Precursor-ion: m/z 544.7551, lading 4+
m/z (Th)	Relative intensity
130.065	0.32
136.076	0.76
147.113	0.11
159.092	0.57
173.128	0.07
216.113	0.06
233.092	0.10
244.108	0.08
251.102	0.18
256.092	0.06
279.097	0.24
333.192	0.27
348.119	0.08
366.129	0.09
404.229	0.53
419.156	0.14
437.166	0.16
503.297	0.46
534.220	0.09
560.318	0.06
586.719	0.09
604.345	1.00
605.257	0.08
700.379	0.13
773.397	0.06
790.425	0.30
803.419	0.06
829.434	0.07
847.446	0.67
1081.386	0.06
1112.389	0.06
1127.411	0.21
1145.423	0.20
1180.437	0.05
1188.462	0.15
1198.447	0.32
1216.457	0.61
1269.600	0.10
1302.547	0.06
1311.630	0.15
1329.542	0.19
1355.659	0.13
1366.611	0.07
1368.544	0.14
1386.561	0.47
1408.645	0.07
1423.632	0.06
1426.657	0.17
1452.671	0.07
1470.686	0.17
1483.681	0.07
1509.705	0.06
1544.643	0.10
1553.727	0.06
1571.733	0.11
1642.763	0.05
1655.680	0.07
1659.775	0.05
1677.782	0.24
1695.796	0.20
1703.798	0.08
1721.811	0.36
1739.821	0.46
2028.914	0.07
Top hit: YDSAPATDGSGTALGWTVAWK + a sodium ion in place of a proton (+21.982 Da) (site open) (prob. 0.90)
Protein: Streptavidin (P22629)
Protein positions: 84-104
Taxon: Streptomyces avidinii
Precursor neutral mass: 2174.991 Da
Peak identities: y_1+ at 147.113, y_2+ at 333.192, y_3+ at 404.229, y_4+ at 503.297, y_5+ at 604.345, y_6+ at 790.425, y_7+ at 847.446, y_14+ at 1470.686, y_15+ at 1571.733, y_17+ at 1739.821, b_2+ at 279.097, b_3+ at 366.129, b_4+ at 437.166, b_5+ at 534.220, b_6+ at 605.257, b_12+ at 1145.423, b_14+ at 1329.542, y_6-NH3+ at 773.397, y_7-H2O+ at 829.434, y_15-H2O+ at 1553.727, y_17-H2O+ at 1721.811, b_3-H2O+ at 348.119, b_4-H2O+ at 419.156, b_17-H2O+ at 1655.680, a_2+ at 251.102, internal GW-CO at 216.113, internal GW at 244.108, imm(Y) at 136.076, imm(W) at 159.092

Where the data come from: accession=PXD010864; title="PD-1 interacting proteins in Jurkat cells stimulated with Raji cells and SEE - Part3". Species of origin: Homo sapiens. Conditions of this sample: strain: Jurkat T cells with Raji B cells; material: cell lysate; extract: Strep-Tactin affinity purification of PD-1 complexes. The enzyme used for digestion was trypsin. Data were collected on Orbitrap Fusion Lumos. Processing: isotope clusters collapsed and converted to charge 1; other peaks left as measured.